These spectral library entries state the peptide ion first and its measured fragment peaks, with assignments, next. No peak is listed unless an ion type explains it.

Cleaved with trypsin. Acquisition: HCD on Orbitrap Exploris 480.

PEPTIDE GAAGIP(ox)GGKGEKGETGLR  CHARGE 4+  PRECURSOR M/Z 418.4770
101.071=35 a_2|115.087=4 internal AA-CO|
129.066=32 b_2|143.082=6 internal AA|
143.118=31 internal GI-CO|171.077=6 internal P(ox)G|
171.113=6 internal GI|175.120=7 y_1|
186.124=3 internal GK|315.167=7 internal KGE|
345.225=3 y_3|434.566=73 y_13+++|
446.274=4 y_4|537.801=4 y_10++|
542.260=4 internal P(ox)GGKGE|566.313=4 y_11++|
594.823=9 y_12++|632.339=10 y_6|
642.839=4 y_13-NH3++|651.346=100 y_13++|
760.433=4 y_7|946.499=7 y_9
Confidence in the match: probable, 90%

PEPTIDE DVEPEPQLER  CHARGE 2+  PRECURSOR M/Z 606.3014
102.055=14 Imm-E|175.119=11 y_1|
187.108=81 a_2|199.108=13 internal EP-CO|
209.093=6 internal EP-H2O|215.103=39 b_2|
226.119=5 internal PQ|227.103=19 internal EP|
304.162=5 y_2|321.683=20 y_5++|
344.146=6 b_3|417.247=5 y_3|
434.731=13 y_7++|642.359=63 y_5|
771.402=7 y_6|868.455=100 y_7|
979.488=5 y_8-H2O|997.499=14 y_8
Confidence in the match: secure, 99%

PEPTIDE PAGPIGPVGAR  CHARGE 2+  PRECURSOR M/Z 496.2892
127.087=13 internal GP-CO|141.103=64 a_2|
155.082=22 internal GP|169.097=44 b_2|
175.119=7 y_1|183.149=19 internal PI-CO|
211.144=5 internal PI|226.119=30 b_3|
250.154=2 y_5++|268.166=6 internal GPI|
303.178=5 y_3|323.172=3 b_4|
325.187=5 internal GPIG|383.732=17 y_8++|
408.261=9 a_5|412.243=10 y_9++|
436.256=5 b_5|465.282=3 a_6|
493.277=4 b_6|499.299=34 y_5|
539.294=3 y_6-NH3|556.321=84 y_6|
669.405=23 y_7|766.458=37 y_8|
806.452=3 y_9-NH3|823.480=100 y_9|
894.517=66 y_10
Confidence in the match: secure, 99%

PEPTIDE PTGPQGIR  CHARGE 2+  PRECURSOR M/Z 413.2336
101.071=7 Imm-Q|127.087=15 internal GP-CO|
155.082=12 internal GP|159.077=4 internal TG|
171.113=41 a_2|175.120=17 y_1|
181.098=6 b_2-H2O|199.108=19 b_2|
226.119=4 internal PQ|238.119=7 b_3-H2O|
285.672=11 y_5++|314.183=4 y_6++|
345.225=9 y_3|473.285=5 y_4|
570.338=19 y_5|610.332=4 y_6-NH3|
627.360=98 y_6|710.397=6 y_7-H2O|
728.408=100 y_7
Confidence in the match: secure, 99%